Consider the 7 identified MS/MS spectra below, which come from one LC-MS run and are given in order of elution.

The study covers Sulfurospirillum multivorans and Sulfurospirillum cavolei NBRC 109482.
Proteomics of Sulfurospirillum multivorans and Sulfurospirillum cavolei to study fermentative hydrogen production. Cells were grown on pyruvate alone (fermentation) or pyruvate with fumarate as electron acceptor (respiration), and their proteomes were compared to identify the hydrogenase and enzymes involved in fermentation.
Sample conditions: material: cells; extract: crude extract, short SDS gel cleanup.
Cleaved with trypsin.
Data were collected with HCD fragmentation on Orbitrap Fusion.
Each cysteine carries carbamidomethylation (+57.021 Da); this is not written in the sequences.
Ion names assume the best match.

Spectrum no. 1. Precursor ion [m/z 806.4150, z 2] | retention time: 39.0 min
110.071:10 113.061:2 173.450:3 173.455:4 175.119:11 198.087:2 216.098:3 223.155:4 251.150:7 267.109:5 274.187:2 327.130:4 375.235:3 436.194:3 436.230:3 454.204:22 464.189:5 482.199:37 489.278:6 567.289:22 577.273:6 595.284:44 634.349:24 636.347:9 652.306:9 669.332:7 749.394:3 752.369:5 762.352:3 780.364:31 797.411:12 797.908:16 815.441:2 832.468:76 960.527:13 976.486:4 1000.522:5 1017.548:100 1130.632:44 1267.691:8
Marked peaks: imm(H) (110.07), y1 (175.12), b3-H2O (198.09), b3 (216.10), internal HL-CO (223.16), internal HL (251.15), internal EH (267.11), y2 (274.19), b4-H2O (327.13), y3 (375.24), internal HLGQ (436.23), a5 (454.20), b5-H2O (464.19), b5 (482.20), y4 (489.28), a6 (567.29), b6-H2O (577.27), b6 (595.28), y11^2 (634.35), y5 (636.35), b7 (652.31), y13^2 (749.39), a8 (752.37), b8-H2O (762.35), b8 (780.36), precursor-H2O^2 (797.41), precursor-NH3^2 (797.91), y7-NH3 (815.44), y7 (832.47), y8 (960.53), b10 (976.49), y9-NH3 (1000.52), y9 (1017.55), y10 (1130.63), y11 (1267.69)
Call: GGTEHLGQPVFNTVR
Confidence: 99%
Mods: none
Explained intensity: 97%

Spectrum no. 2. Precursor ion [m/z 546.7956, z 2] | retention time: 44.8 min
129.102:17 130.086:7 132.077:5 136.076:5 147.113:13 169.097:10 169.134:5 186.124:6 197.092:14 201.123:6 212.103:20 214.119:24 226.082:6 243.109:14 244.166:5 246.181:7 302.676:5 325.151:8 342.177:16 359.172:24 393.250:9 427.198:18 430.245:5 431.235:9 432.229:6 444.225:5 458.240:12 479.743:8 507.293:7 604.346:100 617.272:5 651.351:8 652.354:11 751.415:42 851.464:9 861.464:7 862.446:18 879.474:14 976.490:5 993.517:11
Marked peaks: y1-H2O (129.10), y1-NH3 (130.09), y1 (147.11), a2 (186.12), b2-NH3 (197.09), internal PN (212.10), b2 (214.12), internal NQ (243.11), y2 (246.18), y5^2 (302.68), b3-NH3 (325.15), b3 (342.18), internal FPN (359.17), y3 (393.25), internal PNFV (458.24), y4 (507.29), y5 (604.35), y6 (751.42), y7-NH3 (862.45), y7 (879.47), y8-NH3 (976.49), y8 (993.52)
Call: VNQFPNFVK
Confidence: 99%
Mods: none
Explained intensity: 75%

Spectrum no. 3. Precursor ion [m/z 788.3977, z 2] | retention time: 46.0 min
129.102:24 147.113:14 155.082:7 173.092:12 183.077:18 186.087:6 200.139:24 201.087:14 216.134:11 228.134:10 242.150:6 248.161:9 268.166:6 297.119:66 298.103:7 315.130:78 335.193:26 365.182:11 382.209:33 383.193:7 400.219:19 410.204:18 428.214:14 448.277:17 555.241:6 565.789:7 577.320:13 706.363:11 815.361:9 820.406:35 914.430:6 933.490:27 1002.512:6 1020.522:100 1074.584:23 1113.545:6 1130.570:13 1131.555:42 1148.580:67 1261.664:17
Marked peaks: y1-H2O (129.10), y1 (147.11), a2 (173.09), b2-H2O (183.08), internal AN (186.09), internal NI-CO (200.14), b2 (201.09), internal NI (228.13), internal IQ (242.15), y2 (248.16), b3-H2O (297.12), b3-NH3 (298.10), b3 (315.13), y3 (335.19), a4 (400.22), b4-H2O (410.20), b4 (428.21), y4 (448.28), y10-H2O^2 (565.79), y5 (577.32), y6 (706.36), y7 (820.41), y8 (933.49), y9-H2O (1002.51), y9 (1020.52), y10-H2O (1130.57), y10-NH3 (1131.56), y10 (1148.58), y11 (1261.66)
Call: EANIQSLNEELSTK
Confidence: 99%
Mods: none
Explained intensity: 85%

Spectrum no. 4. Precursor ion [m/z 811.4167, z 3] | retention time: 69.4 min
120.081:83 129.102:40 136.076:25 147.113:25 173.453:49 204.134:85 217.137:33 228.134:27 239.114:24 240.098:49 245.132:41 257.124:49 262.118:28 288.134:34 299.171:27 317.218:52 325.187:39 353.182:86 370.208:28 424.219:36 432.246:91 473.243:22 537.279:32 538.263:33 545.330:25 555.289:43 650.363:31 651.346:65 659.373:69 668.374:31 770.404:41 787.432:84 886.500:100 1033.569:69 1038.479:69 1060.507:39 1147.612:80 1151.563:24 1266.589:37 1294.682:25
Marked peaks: imm(F) (120.08), y1-H2O (129.10), y1 (147.11), y2 (204.13), internal NI (228.13), b2-H2O (239.11), b2-NH3 (240.10), b2 (257.12), internal NF (262.12), internal IAN (299.17), y3 (317.22), b3-NH3 (353.18), b3 (370.21), b4-NH3 (424.22), y4 (432.25), b5-H2O (537.28), b5-NH3 (538.26), y5 (545.33), b5 (555.29), b6-H2O (650.36), b6-NH3 (651.35), y6 (659.37), b6 (668.37), y7-NH3 (770.40), y7 (787.43), y8 (886.50), y9 (1033.57), y10 (1147.61), y11 (1294.68)
Call: QQIANIQNNNFNFVQNIDLGK
Confidence: 99%
Mods: none
Explained intensity: 78%

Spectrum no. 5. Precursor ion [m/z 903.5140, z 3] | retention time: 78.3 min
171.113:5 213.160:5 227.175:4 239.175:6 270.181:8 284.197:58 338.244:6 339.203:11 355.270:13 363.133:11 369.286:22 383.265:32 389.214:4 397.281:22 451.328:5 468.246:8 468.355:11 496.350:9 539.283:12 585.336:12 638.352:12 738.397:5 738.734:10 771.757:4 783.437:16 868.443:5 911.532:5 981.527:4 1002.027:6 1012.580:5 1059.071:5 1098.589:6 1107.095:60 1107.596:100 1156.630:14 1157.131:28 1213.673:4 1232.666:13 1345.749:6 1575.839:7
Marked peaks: b2 (171.11), internal IV (213.16), internal LI (227.18), b3 (284.20), internal PLQ (339.20), a4 (369.29), internal GLIV (383.27), y3 (389.21), b4 (397.28), internal PLQE (468.25), a5 (468.36), b5 (496.35), internal PLQEA (539.28), y5 (585.34), internal PLQEAV (638.35), y7 (783.44), y8 (911.53), y18^2 (1002.03), y9 (1012.58), y20-NH3^2 (1098.59), y20^2 (1107.10), y20^2+i (1107.60), y21^2 (1156.63), y21^2+i (1157.13), y11 (1232.67), y12 (1345.75), y14 (1575.84)
Call: LGLIVPLQEAVTELGYTKPTPVQNK
Confidence: 99%
Mods: none
Explained intensity: 85%

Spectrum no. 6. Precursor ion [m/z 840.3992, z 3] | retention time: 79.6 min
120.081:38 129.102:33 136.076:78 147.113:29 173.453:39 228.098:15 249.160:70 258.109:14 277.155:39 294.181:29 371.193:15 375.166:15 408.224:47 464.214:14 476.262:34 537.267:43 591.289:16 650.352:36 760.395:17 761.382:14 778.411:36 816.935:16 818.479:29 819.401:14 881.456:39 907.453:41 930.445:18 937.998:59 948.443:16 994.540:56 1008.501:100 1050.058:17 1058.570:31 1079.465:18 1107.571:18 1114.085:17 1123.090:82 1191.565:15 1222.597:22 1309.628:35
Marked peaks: imm(F) (120.08), y1-H2O (129.10), y1 (147.11), b3-H2O (228.10), internal EQ (258.11), y2-NH3 (277.16), y2 (294.18), internal EQL (371.19), b4-H2O (375.17), y3 (408.22), b5 (464.21), y4 (537.27), y5 (650.35), y6-H2O (760.40), y6-NH3 (761.38), y6 (778.41), y7 (907.45), y8 (1008.50), b11-H2O (1079.47), y9 (1107.57), y10 (1222.60), y11 (1309.63)
Call: ASSFATNTDTTLSDVTEQLENFK
Confidence: 99%
Mods: none
Explained intensity: 51%
Probably co-isolated: YLEQLIELSKLDKEIDDFGPR, charge 3, m/z 841.11; its peaks: y4 (476.26), y5 (591.29), y7 (819.40), y8 (948.44), y10 (1191.57)

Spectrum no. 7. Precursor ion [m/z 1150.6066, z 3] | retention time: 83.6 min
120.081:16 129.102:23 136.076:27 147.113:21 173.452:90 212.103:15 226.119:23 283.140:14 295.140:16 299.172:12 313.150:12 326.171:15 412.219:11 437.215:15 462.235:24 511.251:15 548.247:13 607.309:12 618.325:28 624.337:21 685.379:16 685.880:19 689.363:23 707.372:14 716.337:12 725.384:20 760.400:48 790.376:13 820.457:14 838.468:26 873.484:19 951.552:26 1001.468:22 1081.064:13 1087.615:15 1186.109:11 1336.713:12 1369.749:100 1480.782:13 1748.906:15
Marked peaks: y1-H2O (129.10), imm(Y) (136.08), y1 (147.11), internal NP (212.10), internal PQ (226.12), internal ANP (283.14), internal PQS-H2O (295.14), b3 (299.17), internal PQS (313.15), internal PDI (326.17), internal PQSV (412.22), internal PNPQ (437.22), y3 (462.24), b5 (511.25), b6-NH3 (607.31), y5 (618.33), b6 (624.34), y13^2 (685.38), y13^2+i (685.88), y6 (689.36), b7-H2O (707.37), b7 (725.38), y7 (760.40), b8-H2O (820.46), b8 (838.47), y8 (873.48), b9 (951.55), y10 (1087.62), y13 (1369.75), y14-NH3 (1480.78)
Call: LANPDITLIEPNPQSVSYQPGQTLIAAGVWEK
Confidence: 90%
Mods: none
Explained intensity: 75%